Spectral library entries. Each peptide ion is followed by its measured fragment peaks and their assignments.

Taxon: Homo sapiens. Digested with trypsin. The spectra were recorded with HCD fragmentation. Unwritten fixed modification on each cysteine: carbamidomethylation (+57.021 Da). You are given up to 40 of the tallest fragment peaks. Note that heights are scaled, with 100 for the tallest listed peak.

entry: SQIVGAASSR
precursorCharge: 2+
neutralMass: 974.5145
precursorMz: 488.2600
mz: [110.07,110.20,119.07,129.10,143.08,168.32,171.08,175.12,181.06,199.07,199.18,201.12,213.99,216.10,245.07,245.89,255.99,262.10,272.97,307.23,329.18,405.81,420.22,452.25,465.96,491.25,540.59,548.28,647.34,760.43,989.61]
intensity: [5,2,2,7,3,3,4,7,7,7,4,3,4,100,6,3,4,5,4,4,23,9,5,10,6,7,6,78,81,49,6]
ann: [null,null,null,null,"int. AA",null,null,"y1",null,"b2-NH3",null,null,null,"b2",null,null,null,null,null,null,"b3",null,"y4",null,null,"y5",null,"y6","y7","y8",null]
Confidence: good

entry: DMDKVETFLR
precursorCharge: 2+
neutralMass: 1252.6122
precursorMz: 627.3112
mz: [120.08,129.10,136.07,147.11,156.08,158.09,171.08,175.12,183.15,200.14,209.09,219.08,219.11,226.12,244.13,247.07,267.11,271.17,288.20,307.14,325.18,343.19,362.10,418.24,435.27,446.76,504.27,536.31,561.26,569.79,571.25,574.79,589.26,618.30,647.35,665.36,764.42,892.52,957.44,1007.54]
intensity: [5,58,7,4,5,3,28,23,4,8,6,40,6,26,26,14,4,10,4,4,4,3,7,4,6,13,7,28,4,5,7,3,11,3,8,89,100,28,5,36]
ann: ["F immonium",null,null,null,null,"y1-NH3",null,"y1",null,null,null,"a2",null,null,"int. DK","b2",null,"y2-NH3","y2",null,null,"int. DKV","b3","y3-NH3","y3","y7^2","y8^2","y4","a5","y9^2","b5-H2O",null,"b5","precursor-H2O^2","y5-H2O","y5","y6","y7",null,"y8"]
Confidence: firm

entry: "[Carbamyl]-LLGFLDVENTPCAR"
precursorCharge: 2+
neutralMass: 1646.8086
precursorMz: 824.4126
mz: [120.08,129.10,157.10,171.11,175.12,177.10,187.11,199.18,205.10,227.18,229.12,233.17,242.19,246.16,258.09,261.16,270.18,284.20,290.19,318.18,327.20,329.13,376.19,403.27,433.21,474.27,486.21,503.24,546.29,604.29,701.30,718.33,829.36,830.35,847.37,946.44,1044.45,1061.47,1174.55,1378.65]
intensity: [54,29,52,4,22,12,4,8,11,8,5,8,7,6,11,4,53,15,6,18,100,4,9,6,9,9,21,52,13,12,5,26,5,5,28,24,4,30,16,5]
ann: ["F immonium","a1","b1","int. LG","y1","int. GF-CO",null,null,"int. GF",null,"int. LD","int. FL-CO","a2","y2","int. PC","int. FL","b2",null,null,"int. LGF","b3","int. PCA","int. FLD",null,"int. GFLD","b4","y4-NH3","y4",null,"y5","y6-NH3","y6","y7-H2O","y7-NH3","y7","y8","y9-NH3","y9","y10","y12"]
Confidence: firm